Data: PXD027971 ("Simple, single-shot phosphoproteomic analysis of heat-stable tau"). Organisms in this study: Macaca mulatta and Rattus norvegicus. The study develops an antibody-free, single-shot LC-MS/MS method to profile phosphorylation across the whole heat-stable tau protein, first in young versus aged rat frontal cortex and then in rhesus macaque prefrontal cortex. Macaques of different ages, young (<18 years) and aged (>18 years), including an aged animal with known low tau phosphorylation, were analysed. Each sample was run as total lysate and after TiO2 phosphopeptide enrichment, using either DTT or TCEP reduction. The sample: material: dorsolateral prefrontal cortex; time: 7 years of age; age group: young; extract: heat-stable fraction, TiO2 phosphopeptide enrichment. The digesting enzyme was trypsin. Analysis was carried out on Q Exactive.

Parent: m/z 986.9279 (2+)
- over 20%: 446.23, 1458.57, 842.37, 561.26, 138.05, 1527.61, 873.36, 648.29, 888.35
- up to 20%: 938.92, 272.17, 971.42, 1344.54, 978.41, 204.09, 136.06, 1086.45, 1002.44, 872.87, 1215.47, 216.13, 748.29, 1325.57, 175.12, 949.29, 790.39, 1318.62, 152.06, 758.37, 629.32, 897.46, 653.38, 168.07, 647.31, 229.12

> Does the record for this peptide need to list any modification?
Yes. Modification list: deamidation on N14.

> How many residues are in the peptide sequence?
18 residues in total.

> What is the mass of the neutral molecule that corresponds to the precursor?
Applying (m/z − 1.00728) × 2 yields 1971.841 Da.

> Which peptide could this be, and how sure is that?
IDASKNEEDEGHSN(deam)SSPR - 99%

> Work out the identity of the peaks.
175.12 is y1; 216.13 is internal-SK; 229.12 is b2; 272.17 is y2; 446.23 is y4; 561.26 is y5; 629.32 is b6; 648.29 is y6; 758.37 is b7; 842.37 is y8; 872.87 is y16(2+); 971.42 is y9; 978.41 is p-17(2+); 1002.44 is b9; 1086.45 is y10; 1215.47 is y11; 1325.57 is b12; 1344.54 is y12; 1458.57 is y13; 1527.61 is b14